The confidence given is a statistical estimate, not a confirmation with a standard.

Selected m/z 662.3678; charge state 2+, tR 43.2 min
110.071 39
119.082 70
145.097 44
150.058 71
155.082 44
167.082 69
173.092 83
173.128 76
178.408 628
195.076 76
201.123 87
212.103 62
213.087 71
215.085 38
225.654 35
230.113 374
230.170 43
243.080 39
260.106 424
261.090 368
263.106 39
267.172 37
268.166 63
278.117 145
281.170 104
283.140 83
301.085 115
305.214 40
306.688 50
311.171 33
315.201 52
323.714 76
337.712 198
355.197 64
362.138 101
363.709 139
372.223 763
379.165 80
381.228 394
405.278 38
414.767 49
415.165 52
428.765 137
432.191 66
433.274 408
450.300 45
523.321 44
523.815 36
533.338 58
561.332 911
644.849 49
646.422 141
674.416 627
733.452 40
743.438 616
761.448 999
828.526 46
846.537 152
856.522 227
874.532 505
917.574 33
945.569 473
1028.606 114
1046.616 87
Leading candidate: (+304.21)-QQISLATQM 0.99
Modifications: a TMTpro tag on the N-terminus
Calculated monoisotopic mass: 1322.7189 Da
Mass error: +1.6 ppm
Intensity explained: 66%
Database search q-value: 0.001
Taxon: Homo sapiens
Neutral mass: 1322.721 Da
Termini: one end was not made by the enzyme
Residues the ladder does not order: none
Marked peaks: 145.097 internal-AT-CO, 150.058 y1, 155.082 internal-AT-H2O, 173.092 internal-AT, 173.128 internal-IS-CO, 201.123 internal-IS, 212.103 internal-TQ-H2O, 230.113 internal-TQ, 260.106 y2-H2O, 261.090 y2-NH3, 278.117 y2, 305.214 intact tag, 362.138 y3-NH3, 379.165 y3, 405.278 a1, 432.191 y4-H2O, 433.274 b1, 533.338 a2, 561.332 b2, 646.422 a3, 674.416 b3, 733.452 a4, 743.438 b4-H2O, 761.448 b4, 846.537 a5, 856.522 b5-H2O, 874.532 b5, 917.574 a6, 945.569 b6, 1028.606 b7-H2O, 1046.616 b7

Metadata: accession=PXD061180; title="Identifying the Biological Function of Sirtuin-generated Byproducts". organism=Homo sapiens. The sample: strain: HCT116; material: cell lysate; extract: soluble fraction after 48-58 °C heat gradient; multiplexed treatments: water control, O-acetyl-ADP-ribose, ADP-ribose, nicotinamide, NAD, AMP (1 mM each). Digest: trypsin. MS2 spectra: HCD, acquired on Orbitrap Fusion Lumos.